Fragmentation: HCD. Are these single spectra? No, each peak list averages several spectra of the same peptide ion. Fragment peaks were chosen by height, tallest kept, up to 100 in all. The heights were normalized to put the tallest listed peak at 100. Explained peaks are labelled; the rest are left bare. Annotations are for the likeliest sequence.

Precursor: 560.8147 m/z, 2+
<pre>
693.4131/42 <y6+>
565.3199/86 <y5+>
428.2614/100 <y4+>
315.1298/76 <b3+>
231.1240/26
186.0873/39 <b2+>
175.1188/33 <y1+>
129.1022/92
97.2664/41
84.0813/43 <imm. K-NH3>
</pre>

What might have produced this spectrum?
ANEIKHPVGR, 99%

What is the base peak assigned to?
The peak at m/z 428.2614 is assigned to y4+, which represents the last 4 residues (PVGR), charge 1+.

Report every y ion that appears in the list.
y1, y4, y5 and y6.

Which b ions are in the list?
b2 and b3.

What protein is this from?
7-carboxy-7-deazaguanine synthase (queE, P64554), residues 155 to 164.